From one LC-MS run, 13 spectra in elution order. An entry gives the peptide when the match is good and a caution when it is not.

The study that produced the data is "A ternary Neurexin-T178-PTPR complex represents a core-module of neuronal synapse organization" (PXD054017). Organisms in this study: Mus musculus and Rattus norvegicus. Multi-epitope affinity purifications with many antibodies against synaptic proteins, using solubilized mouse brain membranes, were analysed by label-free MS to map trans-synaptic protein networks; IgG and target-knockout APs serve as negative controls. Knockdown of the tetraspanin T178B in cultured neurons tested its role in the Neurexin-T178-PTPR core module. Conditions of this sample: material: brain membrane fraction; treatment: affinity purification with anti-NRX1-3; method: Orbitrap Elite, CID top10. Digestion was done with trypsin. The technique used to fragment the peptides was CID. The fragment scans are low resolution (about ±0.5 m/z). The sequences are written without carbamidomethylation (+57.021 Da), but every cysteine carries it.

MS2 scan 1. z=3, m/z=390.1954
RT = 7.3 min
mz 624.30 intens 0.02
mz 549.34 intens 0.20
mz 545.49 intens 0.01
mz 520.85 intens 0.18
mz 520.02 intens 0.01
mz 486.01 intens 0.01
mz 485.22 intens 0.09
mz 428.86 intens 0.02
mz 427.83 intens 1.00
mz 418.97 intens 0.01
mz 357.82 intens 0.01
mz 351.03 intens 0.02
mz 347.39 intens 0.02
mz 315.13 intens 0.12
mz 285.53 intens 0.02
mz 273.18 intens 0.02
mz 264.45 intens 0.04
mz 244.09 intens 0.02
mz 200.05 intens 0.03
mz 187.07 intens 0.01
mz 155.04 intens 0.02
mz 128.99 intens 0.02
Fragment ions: 273.18 is y4^2 | 427.83 is y7^2 | 485.22 is y8^2 | 520.85 is y9^2 | 549.34 is y10^2 | 200.05 is b3 | 315.13 is b4
Interpretation: AGADPPDQKNR, 99%
PTMs: none | Chemical formula: C47H77N17O18 | Observed mass: 1167.564 Da

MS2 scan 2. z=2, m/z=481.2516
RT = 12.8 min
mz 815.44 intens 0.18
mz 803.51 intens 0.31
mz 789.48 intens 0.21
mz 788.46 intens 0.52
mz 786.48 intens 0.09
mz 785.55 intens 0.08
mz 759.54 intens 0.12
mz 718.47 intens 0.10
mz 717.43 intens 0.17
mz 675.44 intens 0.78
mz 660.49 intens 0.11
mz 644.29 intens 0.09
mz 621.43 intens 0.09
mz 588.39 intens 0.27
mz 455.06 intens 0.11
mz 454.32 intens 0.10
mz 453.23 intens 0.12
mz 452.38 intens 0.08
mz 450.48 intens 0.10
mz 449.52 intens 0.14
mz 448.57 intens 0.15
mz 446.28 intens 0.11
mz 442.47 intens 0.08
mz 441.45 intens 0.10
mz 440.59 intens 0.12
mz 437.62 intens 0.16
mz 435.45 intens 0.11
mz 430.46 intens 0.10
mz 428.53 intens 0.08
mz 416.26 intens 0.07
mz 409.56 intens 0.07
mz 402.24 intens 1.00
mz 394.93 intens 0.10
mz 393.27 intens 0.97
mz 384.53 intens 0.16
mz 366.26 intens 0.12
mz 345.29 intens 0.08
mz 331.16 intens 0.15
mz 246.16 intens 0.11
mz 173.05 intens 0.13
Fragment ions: 331.16 is y3 | 588.39 is y5 | 246.16 is b3 | 815.44 is b9
Interpretation: SSAAGKESPK, 60%; SASAGKESPK, 30%
The peaks leave doubt about the order of one residue pair.
Observed mass: 960.489 Da

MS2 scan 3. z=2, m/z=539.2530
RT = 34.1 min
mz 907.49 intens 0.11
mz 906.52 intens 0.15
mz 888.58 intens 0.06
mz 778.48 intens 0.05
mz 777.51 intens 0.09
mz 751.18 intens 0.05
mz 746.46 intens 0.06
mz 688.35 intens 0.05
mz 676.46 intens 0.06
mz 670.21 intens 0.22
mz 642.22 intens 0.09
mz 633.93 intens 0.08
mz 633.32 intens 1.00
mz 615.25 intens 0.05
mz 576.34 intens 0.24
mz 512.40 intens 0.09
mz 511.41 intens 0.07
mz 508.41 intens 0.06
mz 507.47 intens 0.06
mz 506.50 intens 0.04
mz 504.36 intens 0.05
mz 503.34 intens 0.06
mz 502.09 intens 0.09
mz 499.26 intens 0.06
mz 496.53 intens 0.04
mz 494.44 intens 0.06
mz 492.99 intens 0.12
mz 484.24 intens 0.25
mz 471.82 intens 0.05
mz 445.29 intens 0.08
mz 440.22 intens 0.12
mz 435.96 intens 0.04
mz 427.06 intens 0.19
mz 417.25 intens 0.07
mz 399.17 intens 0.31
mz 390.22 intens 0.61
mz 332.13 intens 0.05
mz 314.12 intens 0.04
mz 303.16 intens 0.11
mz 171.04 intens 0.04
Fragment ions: 303.16 is y3 | 390.22 is y4 | 576.34 is y5 | 633.32 is y6 | 746.46 is y7 | 332.13 is b3 | 445.29 is b4 | 502.09 is b5 | 688.35 is b6 | 615.25 is y6-H2O | 314.12 is b3-H2O | 427.06 is b4-H2O | 484.24 is b5-H2O | 670.21 is b6-H2O | 417.25 is a4
Interpretation: ESDIGWSGAR, 99%
PTMs: none | Chemical formula: C45H68N14O17 | Observed mass: 1076.491 Da

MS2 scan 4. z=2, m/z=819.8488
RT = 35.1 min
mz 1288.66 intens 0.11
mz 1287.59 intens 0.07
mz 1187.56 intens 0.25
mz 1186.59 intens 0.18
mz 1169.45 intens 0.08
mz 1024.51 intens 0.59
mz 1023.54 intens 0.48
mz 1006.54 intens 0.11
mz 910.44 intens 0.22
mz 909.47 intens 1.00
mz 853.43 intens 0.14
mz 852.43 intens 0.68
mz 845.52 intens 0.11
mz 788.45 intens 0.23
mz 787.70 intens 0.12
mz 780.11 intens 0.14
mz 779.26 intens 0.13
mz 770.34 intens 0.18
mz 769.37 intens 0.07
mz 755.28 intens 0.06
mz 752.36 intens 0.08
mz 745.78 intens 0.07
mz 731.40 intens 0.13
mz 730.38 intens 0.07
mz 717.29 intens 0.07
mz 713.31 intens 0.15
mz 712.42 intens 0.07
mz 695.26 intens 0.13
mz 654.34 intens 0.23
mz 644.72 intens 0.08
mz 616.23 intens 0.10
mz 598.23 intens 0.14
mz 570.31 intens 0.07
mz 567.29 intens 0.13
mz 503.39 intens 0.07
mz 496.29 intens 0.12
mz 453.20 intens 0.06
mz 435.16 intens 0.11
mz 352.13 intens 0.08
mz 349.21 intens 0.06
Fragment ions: 349.21 is y3 | 496.29 is y4 | 567.29 is y5 | 654.34 is y6 | 755.28 is y7 | 852.43 is y8 | 909.47 is y9 | 1023.54 is y10 | 1186.59 is y11 | 1287.59 is y12 | 352.13 is b3 | 453.20 is b4 | 616.23 is b5 | 730.38 is b6 | 1006.54 is y10-NH3 | 503.39 is y10-H2O^2 | 1169.45 is y11-NH3 | 435.16 is b4-H2O | 598.23 is b5-H2O | 712.42 is b6-H2O | 713.31 is b6-NH3 | 769.37 is b7-H2O | 770.34 is b7-NH3 | 853.43 is y8 isotope | 910.44 is y9 isotope
Interpretation: MGYTYNGPTSAM(+15.99)SSR, 99%
PTMs: oxidation on M12 | Chemical formula: C67H103N19O25S2 | Observed mass: 1637.683 Da

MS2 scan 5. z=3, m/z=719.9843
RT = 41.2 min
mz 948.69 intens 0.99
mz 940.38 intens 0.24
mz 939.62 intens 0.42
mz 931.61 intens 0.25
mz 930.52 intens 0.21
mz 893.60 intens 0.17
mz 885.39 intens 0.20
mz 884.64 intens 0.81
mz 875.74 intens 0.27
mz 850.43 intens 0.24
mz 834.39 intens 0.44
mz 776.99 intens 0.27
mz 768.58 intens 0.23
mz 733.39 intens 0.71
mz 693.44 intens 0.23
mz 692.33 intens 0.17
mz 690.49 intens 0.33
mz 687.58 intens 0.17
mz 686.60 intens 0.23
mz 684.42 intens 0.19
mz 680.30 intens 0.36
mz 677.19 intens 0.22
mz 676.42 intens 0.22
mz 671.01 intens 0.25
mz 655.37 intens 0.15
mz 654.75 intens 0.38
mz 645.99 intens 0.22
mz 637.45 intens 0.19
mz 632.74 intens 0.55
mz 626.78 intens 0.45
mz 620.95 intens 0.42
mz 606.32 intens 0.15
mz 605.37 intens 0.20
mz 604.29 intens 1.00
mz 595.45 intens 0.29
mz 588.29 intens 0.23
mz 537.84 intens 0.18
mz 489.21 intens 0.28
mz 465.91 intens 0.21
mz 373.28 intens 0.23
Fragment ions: 489.21 is y4 | 604.29 is y5 | 733.39 is y6 | 834.39 is y7 | 654.75 is y12^2 | 893.60 is y16^2 | 373.28 is b3 | 588.29 is b5 | 850.43 is b7 | 595.45 is y11-H2O^2 | 645.99 is y12-H2O^2 | 776.99 is y14-H2O^2 | 605.37 is y5 isotope
Interpretation: IMQSQDFTDGSNTEDSNLR, 90%
PTMs: none | Chemical formula: C86H136N26O37S | Observed mass: 2156.931 Da

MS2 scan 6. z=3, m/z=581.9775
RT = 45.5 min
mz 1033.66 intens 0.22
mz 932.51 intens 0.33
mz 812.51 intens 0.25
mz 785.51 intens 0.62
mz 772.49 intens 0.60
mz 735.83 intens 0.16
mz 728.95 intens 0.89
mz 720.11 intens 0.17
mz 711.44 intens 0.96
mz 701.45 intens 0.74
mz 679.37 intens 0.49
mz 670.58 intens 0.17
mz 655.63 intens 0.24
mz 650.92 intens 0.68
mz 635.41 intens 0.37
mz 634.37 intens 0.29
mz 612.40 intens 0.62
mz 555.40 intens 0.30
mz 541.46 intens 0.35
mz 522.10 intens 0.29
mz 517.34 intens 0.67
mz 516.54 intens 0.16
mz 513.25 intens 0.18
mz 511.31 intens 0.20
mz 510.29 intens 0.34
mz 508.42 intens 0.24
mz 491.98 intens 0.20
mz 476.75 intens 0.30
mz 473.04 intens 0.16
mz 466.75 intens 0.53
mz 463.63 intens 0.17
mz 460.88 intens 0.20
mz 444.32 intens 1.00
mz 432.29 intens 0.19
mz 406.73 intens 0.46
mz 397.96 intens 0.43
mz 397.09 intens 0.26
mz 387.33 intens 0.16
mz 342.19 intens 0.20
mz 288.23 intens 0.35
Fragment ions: 288.23 is y2 | 387.33 is y3 | 444.32 is y4 | 701.45 is y6 | 772.49 is y7 | 932.51 is y8 | 466.75 is y8^2 | 1033.66 is y9 | 517.34 is y9^2 | 541.46 is b5 | 612.40 is b6 | 711.44 is b7 | 812.51 is b8 | 406.73 is b8^2 | 650.92 is b12^2 | 679.37 is b13^2 | 728.95 is b14^2 | 785.51 is b15^2 | 508.42 is y9-H2O^2 | 397.96 is b8-H2O^2 | 670.58 is b13-H2O^2 | 720.11 is b14-H2O^2
Interpretation: RDGVLAVTCAQEGVIR, 99%
PTMs: only the fixed ones | Chemical formula: C72H126N24O24S | Observed mass: 1742.911 Da

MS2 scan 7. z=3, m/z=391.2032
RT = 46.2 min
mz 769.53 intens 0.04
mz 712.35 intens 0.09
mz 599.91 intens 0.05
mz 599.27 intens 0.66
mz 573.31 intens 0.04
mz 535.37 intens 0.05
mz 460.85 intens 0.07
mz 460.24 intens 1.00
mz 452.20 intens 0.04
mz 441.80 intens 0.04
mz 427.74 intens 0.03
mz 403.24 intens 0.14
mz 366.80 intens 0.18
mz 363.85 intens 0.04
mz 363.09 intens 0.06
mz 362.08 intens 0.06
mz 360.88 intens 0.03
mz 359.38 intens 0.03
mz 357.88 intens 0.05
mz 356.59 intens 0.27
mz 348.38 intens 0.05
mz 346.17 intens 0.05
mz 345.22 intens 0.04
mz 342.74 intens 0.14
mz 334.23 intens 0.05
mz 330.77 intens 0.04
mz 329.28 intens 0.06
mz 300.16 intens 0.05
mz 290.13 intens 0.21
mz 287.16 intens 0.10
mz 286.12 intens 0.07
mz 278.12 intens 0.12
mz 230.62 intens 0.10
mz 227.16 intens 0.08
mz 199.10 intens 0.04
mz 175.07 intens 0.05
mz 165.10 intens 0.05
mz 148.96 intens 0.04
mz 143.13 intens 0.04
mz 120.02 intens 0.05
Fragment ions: 175.07 is y1 | 290.13 is y2 | 403.24 is y3 | 460.24 is y4 | 230.62 is y4^2 | 573.31 is y5 | 287.16 is y5^2 | 360.88 is y6^2 | 452.20 is b3 | 599.27 is b4 | 300.16 is b4^2 | 712.35 is b5 | 356.59 is b5^2 | 441.80 is b7^2 | 278.12 is y5-H2O^2 | 120.02 is F immonium
Interpretation: KCYFLGIDR, 99%
PTMs: only the fixed ones | Chemical formula: C53H82N14O14S | Observed mass: 1170.588 Da

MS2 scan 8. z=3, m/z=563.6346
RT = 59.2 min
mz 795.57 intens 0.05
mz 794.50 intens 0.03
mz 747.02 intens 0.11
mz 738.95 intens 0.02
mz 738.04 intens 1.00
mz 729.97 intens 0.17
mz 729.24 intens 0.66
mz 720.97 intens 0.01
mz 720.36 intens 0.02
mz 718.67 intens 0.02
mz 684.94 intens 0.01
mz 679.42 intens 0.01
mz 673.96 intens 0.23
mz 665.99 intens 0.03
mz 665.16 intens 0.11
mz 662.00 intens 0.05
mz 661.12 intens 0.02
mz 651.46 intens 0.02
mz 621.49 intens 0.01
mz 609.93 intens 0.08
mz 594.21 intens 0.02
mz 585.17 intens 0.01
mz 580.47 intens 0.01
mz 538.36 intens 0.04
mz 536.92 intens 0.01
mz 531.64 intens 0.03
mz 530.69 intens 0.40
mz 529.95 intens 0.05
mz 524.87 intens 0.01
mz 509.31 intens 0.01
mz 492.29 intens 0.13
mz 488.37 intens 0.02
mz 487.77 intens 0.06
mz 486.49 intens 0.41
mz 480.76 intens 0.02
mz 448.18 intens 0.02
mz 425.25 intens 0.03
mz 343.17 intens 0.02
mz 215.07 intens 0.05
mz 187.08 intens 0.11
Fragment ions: 425.25 is y3 | 538.36 is y4 | 487.77 is y7^2 | 609.93 is y9^2 | 673.96 is y10^2 | 738.04 is y11^2 | 492.29 is y11^3 | 794.50 is y12^2 | 529.95 is y12^3 | 215.07 is b2 | 486.49 is y11-H2O^3 | 187.08 is a2 | 665.16 is y10-H2O^2 or y10-NH3^2
Interpretation: TIQQDEWHLLHLR, 99%
PTMs: none | Chemical formula: C76H117N23O21 | Observed mass: 1687.882 Da

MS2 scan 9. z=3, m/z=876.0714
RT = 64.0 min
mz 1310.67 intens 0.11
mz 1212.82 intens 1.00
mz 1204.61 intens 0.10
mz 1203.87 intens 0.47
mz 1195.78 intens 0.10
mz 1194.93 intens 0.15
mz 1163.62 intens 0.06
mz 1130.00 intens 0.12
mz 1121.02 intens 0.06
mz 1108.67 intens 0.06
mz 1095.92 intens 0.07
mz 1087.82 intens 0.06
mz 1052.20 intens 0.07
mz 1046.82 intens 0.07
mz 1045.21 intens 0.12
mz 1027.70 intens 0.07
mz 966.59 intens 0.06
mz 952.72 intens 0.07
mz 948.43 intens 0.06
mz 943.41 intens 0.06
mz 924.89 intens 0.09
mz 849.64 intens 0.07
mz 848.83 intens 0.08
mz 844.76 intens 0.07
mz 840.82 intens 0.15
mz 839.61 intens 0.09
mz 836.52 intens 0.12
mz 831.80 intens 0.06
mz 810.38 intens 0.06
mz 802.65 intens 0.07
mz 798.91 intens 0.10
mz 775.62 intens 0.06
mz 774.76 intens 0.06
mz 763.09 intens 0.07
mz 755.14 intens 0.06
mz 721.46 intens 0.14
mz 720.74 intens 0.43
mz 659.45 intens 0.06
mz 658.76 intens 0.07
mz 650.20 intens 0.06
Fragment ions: 836.52 is y8 | 1108.67 is y11 | 1310.67 is y13 | 1045.21 is b19^2 | 1212.82 is b22^2 | 943.41 is b8-H2O | 1130.00 is b21-H2O^2 | 1203.87 is b22-H2O^2 or b10
Interpretation: ESKQNEMNELISDSGQNAITSFPS, 90%
PTMs: none | Chemical formula: C108H172N30O44S | Observed mass: 2625.192 Da

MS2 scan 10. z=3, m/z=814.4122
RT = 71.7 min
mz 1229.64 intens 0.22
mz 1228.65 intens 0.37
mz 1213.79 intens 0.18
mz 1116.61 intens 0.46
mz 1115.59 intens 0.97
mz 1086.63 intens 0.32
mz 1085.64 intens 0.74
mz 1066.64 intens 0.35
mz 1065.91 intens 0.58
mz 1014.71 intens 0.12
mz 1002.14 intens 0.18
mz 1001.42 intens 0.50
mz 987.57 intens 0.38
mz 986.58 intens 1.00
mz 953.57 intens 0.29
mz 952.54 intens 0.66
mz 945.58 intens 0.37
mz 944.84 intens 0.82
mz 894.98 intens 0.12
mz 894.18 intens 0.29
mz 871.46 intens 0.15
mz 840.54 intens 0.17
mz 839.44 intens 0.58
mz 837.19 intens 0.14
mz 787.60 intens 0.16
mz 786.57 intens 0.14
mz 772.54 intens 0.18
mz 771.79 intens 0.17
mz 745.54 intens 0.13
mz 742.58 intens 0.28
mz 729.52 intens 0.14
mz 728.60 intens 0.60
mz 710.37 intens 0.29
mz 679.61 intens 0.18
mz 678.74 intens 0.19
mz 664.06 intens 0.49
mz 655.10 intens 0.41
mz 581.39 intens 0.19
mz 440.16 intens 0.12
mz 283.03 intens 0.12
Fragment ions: 581.39 is y4 | 710.37 is y5 | 839.44 is y6 | 952.54 is y7 | 1115.59 is y8 | 1228.65 is y9 | 678.74 is y10^2 | 728.60 is y11^2 | 742.58 is b6 | 871.46 is b7 | 986.58 is b8 | 1085.64 is b9 | 1213.79 is b10 | 664.06 is b11^2 | 745.54 is b12^2 | 655.10 is b11-H2O^2 | 840.54 is y6 isotope | 953.57 is y7 isotope | 987.57 is b8 isotope | 1086.63 is b9 isotope | 1116.61 is y8 isotope | 1229.64 is y9 isotope
Interpretation: TRLELEEDVKIYLEENYER, 99%
PTMs: none | Chemical formula: C107H169N27O38 | Observed mass: 2440.215 Da

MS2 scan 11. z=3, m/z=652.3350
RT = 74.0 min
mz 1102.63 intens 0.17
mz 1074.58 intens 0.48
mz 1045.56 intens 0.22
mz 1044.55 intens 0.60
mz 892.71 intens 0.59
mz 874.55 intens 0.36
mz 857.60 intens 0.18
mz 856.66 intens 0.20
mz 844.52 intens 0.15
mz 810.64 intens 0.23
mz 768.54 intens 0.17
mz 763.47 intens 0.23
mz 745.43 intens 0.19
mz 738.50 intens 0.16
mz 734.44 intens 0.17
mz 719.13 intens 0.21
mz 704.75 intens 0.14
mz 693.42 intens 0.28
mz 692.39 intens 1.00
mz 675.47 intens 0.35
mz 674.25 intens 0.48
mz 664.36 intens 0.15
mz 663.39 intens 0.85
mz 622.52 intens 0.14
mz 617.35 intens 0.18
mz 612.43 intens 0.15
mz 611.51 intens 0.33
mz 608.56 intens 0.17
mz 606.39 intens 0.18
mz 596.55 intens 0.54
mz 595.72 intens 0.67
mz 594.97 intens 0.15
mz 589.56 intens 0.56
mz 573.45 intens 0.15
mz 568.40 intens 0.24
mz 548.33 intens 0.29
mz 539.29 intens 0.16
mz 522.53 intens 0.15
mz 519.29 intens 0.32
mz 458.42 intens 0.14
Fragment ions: 519.29 is y5 | 606.39 is y6 | 663.39 is y7 | 734.44 is y8 | 874.55 is b8 | 1074.58 is b10 | 611.51 is b11^2 | 719.13 is b14^2 | 810.64 is y16-H2O^2 | 738.50 is b15-H2O^2 | 664.36 is y7 isotope
Interpretation: LGFTDLNLAEFAGSGSTVR, 90%
PTMs: none | Chemical formula: C86H135N23O29 | Observed mass: 1953.983 Da

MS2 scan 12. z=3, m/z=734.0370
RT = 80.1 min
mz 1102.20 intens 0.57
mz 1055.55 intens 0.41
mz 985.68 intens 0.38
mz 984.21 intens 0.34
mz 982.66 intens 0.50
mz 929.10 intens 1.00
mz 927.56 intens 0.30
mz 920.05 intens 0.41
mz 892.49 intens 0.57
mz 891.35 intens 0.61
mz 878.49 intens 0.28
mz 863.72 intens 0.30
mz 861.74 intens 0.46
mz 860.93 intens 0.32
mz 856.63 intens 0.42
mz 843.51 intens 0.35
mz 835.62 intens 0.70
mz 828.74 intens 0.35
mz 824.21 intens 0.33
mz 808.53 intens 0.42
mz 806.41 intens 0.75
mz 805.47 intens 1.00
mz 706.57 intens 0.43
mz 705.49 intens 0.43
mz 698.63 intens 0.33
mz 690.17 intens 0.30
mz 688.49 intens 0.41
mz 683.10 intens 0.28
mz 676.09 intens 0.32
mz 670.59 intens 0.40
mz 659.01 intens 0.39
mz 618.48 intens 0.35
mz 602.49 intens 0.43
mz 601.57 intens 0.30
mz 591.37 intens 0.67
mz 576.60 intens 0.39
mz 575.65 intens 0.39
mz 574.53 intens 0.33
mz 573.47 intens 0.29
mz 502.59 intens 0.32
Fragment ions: 574.53 is y5 | 835.62 is y7 | 982.66 is y8 | 573.47 is y9^2 | 805.47 is y13^2 | 591.37 is b5 | 688.49 is b6 | 1055.55 is b9 | 927.56 is b15^2 | 984.21 is b16^2
Interpretation: FICAVPGFYYFNFQVISK, 90%
PTMs: only the fixed ones | Chemical formula: C109H150N22O25S | Observed mass: 2199.089 Da

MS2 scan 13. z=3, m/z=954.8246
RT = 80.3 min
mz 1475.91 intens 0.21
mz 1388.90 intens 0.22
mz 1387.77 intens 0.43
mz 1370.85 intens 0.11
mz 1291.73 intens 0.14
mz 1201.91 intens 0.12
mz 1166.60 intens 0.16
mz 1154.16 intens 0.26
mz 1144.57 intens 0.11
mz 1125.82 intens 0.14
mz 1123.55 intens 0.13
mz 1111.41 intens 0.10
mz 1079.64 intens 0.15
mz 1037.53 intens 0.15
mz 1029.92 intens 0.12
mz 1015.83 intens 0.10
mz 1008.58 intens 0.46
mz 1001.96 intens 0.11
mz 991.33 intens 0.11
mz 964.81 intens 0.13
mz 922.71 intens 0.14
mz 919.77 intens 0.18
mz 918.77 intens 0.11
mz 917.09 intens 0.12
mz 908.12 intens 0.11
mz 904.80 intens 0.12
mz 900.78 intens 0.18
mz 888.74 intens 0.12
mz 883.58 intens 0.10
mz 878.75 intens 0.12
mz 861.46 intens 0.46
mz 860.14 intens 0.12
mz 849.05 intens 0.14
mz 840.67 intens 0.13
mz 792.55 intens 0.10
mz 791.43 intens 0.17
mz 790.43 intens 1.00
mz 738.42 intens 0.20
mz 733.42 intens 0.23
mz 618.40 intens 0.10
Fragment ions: 618.40 is y5 | 733.42 is y6 | 790.43 is y7 | 861.46 is y8 | 1008.58 is y9 | 1079.64 is y10 | 1166.60 is y11 | 1475.91 is y14 | 738.42 is y14^2 | 860.14 is y16^2 | 917.09 is y17^2 | 1144.57 is b10 | 1387.77 is b12 | 849.05 is b15^2 | 908.12 is y17-H2O^2 | 883.58 is b16-H2O^2 | 791.43 is y7 isotope | 1388.90 is b12 isotope
Interpretation: QTIQVSLM(+15.99)LNGWPVISAFAGDQDVTR, 90%
PTMs: oxidation on M8 | Chemical formula: C126H200N34O40S | Observed mass: 2861.452 Da